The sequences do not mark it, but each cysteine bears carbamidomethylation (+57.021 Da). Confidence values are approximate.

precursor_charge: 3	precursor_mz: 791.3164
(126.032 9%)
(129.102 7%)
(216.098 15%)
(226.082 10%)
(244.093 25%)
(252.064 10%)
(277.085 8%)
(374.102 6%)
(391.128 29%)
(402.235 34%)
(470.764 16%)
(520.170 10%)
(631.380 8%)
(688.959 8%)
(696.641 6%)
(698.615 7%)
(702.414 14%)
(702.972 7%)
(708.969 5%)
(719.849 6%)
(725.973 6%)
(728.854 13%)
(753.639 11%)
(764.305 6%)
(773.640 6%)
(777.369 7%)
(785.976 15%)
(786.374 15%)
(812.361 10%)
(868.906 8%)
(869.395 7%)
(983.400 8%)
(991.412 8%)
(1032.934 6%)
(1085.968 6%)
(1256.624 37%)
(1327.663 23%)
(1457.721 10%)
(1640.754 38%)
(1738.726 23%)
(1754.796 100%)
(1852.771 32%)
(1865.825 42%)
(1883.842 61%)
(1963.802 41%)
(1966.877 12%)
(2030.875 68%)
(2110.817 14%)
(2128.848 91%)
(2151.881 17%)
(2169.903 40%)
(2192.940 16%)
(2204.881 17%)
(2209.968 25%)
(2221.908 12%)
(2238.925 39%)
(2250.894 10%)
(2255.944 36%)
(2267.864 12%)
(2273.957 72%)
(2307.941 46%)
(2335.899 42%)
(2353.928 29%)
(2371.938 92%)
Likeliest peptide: NEM(ox)ENS(ph)DEASNDTHATKPASK (0.99)
Formula: C89H143N28O44PS
Matched intensity: 57%
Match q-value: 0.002
Measured neutral mass: 2370.927 Da
Stretches of unproven order: N1-E2, S10-D12, T13-H14, T16-K17, P18-K21
Ion assignments:
(126.032 9%) = ?
(129.102 7%) = y1-H2O
(216.098 15%) = a2
(226.082 10%) = b2-H2O
(244.093 25%) = b2
(252.064 10%) = ?
(277.085 8%) = internal EM(ox)
(374.102 6%) = b3-NH3
(391.128 29%) = b3
(402.235 34%) = y4
(470.764 16%) = y9 2+
(520.170 10%) = b4
(631.380 8%) = y6
(688.959 8%) = ?
(696.641 6%) = ?
(698.615 7%) = ?
(702.414 14%) = y7
(702.972 7%) = ?
(708.969 5%) = ?
(719.849 6%) = y14-H2O 2+
(725.973 6%) = ?
(728.854 13%) = y14 2+
(753.639 11%) = ?
(764.305 6%) = ?
(773.640 6%) = ?
(777.369 7%) = y15-H2O 2+
(785.976 15%) = ?
(786.374 15%) = y15 2+
(812.361 10%) = ?
(868.906 8%) = ?
(869.395 7%) = ?
(983.400 8%) = ?
(991.412 8%) = y18 2+
(1032.934 6%) = ?
(1085.968 6%) = ?
(1256.624 37%) = y12
(1327.663 23%) = y13
(1457.721 10%) = ?
(1640.754 38%) = y16-H3PO4
(1738.726 23%) = y16
(1754.796 100%) = y17-H3PO4
(1852.771 32%) = y17
(1865.825 42%) = ?
(1883.842 61%) = y18-H3PO4
(1963.802 41%) = y18-H2O
(1966.877 12%) = ?
(2030.875 68%) = y19-H3PO4
(2110.817 14%) = ?
(2128.848 91%) = y19
(2151.881 17%) = ?
(2169.903 40%) = ?
(2192.940 16%) = ?
(2204.881 17%) = ?
(2209.968 25%) = ?
(2221.908 12%) = ?
(2238.925 39%) = ?
(2250.894 10%) = ?
(2255.944 36%) = ?
(2267.864 12%) = ?
(2273.957 72%) = ?
(2307.941 46%) = ?
(2335.899 42%) = ?
(2353.928 29%) = ?
(2371.938 92%) = p

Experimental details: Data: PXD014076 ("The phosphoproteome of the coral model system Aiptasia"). The sample material stems from Exaiptasia diaphana. Experimental condition: material: whole anemones; extract: TiO2 phosphopeptide enrichment after high pH fractionation. For digestion, trypsin was used. These are deconvoluted peaks, so an ion of higher charge, the precursor included, can appear at its 1+ m/z.